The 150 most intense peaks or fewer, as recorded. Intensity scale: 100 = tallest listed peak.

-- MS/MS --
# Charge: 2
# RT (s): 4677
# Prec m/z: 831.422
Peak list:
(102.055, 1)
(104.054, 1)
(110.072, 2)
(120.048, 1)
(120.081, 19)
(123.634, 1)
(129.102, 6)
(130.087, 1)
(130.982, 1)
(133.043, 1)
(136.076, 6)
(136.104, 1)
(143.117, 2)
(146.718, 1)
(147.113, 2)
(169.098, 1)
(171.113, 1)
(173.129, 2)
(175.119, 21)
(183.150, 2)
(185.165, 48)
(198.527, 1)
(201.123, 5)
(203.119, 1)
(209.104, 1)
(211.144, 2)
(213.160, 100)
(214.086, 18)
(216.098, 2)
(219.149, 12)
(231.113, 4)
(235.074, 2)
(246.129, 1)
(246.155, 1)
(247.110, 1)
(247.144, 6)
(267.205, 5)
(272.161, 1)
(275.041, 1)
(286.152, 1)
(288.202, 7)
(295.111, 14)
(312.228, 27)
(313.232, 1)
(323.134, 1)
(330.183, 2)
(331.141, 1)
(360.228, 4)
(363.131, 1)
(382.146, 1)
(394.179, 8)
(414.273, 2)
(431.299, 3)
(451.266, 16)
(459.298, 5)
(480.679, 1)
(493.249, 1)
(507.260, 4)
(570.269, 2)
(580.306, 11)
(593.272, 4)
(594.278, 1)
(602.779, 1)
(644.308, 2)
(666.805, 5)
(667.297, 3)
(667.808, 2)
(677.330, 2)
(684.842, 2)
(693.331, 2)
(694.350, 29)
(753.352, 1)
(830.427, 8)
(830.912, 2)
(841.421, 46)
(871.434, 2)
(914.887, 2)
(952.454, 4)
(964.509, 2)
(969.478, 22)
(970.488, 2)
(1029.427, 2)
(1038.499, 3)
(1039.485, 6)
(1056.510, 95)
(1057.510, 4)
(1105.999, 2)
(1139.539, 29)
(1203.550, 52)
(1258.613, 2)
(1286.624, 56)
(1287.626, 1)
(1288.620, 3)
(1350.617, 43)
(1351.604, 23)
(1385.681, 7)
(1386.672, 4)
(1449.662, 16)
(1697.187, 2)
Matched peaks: 175.12 -> y1 +R | 288.20 -> y2 +I | 451.27 -> y3 +Y | 580.31 -> y4 +E | 694.35 -> y5 +N | 841.42 -> y6 +F | 969.48 -> y7 +Q | 1056.51 -> y8 +S | 1203.55 -> y9 +M[Oxidation] | 1350.62 -> y10 +F | 213.16 -> b2 +VL | 312.23 -> b3 +V | 459.30 -> b4 +F | 677.33 -> y5-NH3 | 952.45 -> y7-NH3 | 1038.50 -> y8-H2O | 1039.49 -> y8-NH3 | 1139.54 -> y9-CH4SO | 593.27 -> y9-H2O++ | 666.81 -> y10-H2O++ | 667.30 -> y10-NH3++ | 1385.68 -> y11-CH4SO | 185.17 -> a2 | 431.30 -> a4 | 216.10 -> int. SQ | 219.15 -> int. VF-CO | 235.07 -> int. M[Oxidation]S | 247.14 -> int. VF | 295.11 -> int. FM[Oxidation] | 360.23 -> int. LVF | 363.13 -> int. M[Oxidation]SQ | 394.18 -> int. VFM[Oxidation] | 507.26 -> int. LVFM[Oxidation] | 102.06 -> E immonium | 104.05 -> M immonium | 120.08 -> F immonium | 136.08 -> Y immonium | 313.23 -> b3 isotope | 970.49 -> y7 isotope | 1057.51 -> y8 isotope | 1386.67 -> y11-CH4SO isotope
Possible sequences:
  VLVFM[Oxidation]SQFNEYIR, probability 99%
PTMs: oxidation on M5; Molecular formula: C77H116N18O21S; Calculated mass: 1660.8283 Da; Share of listed intensity explained: 76%; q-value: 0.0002; Measured neutral mass: 1660.829 Da; Order not shown by the fragments: V1-L2

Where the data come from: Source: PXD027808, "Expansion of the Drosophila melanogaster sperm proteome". The sample was sourced from Drosophila melanogaster. Sample conditions: strain: w1118; material: sperm from seminal vesicles; time: 7 days old; medium: cornmeal medium. Proteolytic enzyme: trypsin. Measurements were performed with Q Exactive as the instrument.